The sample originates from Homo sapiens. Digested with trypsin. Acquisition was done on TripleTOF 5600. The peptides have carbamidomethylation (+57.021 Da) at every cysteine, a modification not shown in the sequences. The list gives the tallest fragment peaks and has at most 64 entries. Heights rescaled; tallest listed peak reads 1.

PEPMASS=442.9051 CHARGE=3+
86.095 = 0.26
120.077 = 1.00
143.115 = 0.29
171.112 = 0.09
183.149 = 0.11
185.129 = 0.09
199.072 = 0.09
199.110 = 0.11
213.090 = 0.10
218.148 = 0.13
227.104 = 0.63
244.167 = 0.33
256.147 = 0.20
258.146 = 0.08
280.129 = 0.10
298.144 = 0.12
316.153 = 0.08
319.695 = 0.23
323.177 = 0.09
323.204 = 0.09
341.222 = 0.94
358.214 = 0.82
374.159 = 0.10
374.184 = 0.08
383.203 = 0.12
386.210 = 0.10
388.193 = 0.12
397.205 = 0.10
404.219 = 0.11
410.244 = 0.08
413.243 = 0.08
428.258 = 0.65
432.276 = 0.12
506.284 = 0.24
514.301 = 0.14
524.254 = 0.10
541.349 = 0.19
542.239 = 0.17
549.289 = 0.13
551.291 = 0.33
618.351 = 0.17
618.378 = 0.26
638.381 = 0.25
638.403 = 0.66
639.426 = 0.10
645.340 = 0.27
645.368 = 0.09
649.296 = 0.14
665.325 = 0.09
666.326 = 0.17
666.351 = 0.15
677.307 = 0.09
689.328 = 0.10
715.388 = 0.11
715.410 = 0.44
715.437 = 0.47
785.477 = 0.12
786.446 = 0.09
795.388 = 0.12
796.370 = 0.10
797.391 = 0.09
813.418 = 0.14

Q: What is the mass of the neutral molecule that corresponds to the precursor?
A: That works out to 1325.693 Da: (m/z − 1.00728) × 3.

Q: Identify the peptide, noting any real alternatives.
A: ESVPEFPLSPPK
Assignment confidence: 99%
Alternatives: nothing close

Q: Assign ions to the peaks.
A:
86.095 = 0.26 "imm. L/I"
120.077 = 1.00 "?"
143.115 = 0.29 "?"
171.112 = 0.09 "y3++"
183.149 = 0.11 "?"
185.129 = 0.09 "?"
199.072 = 0.09 "b2-H2O"
199.110 = 0.11 "?"
213.090 = 0.10 "?"
218.148 = 0.13 "?"
227.104 = 0.63 "?"
244.167 = 0.33 "y2"
256.147 = 0.20 "?"
258.146 = 0.08 "?"
280.129 = 0.10 "?"
298.144 = 0.12 "b3-H2O"
316.153 = 0.08 "b3"
319.695 = 0.23 "y6++"
323.177 = 0.09 "?"
323.204 = 0.09 "?"
341.222 = 0.94 "y3"
358.214 = 0.82 "int FPL"
374.159 = 0.10 "?"
374.184 = 0.08 "?"
383.203 = 0.12 "?"
386.210 = 0.10 "?"
388.193 = 0.12 "?"
397.205 = 0.10 "?"
404.219 = 0.11 "?"
410.244 = 0.08 "y4-H2O"
413.243 = 0.08 "?"
428.258 = 0.65 "y4"
432.276 = 0.12 "?"
506.284 = 0.24 "y9++"
514.301 = 0.14 "?"
524.254 = 0.10 "?"
541.349 = 0.19 "?"
542.239 = 0.17 "b5"
549.289 = 0.13 "?"
551.291 = 0.33 "?"
618.351 = 0.17 "?"
618.378 = 0.26 "?"
638.381 = 0.25 "y6"
638.403 = 0.66 "?"
639.426 = 0.10 "?"
645.340 = 0.27 "?"
645.368 = 0.09 "?"
649.296 = 0.14 "?"
665.325 = 0.09 "?"
666.326 = 0.17 "?"
666.351 = 0.15 "?"
677.307 = 0.09 "?"
689.328 = 0.10 "b6"
715.388 = 0.11 "?"
715.410 = 0.44 "?"
715.437 = 0.47 "?"
785.477 = 0.12 "?"
786.446 = 0.09 "?"
795.388 = 0.12 "?"
796.370 = 0.10 "?"
797.391 = 0.09 "?"
813.418 = 0.14 "?"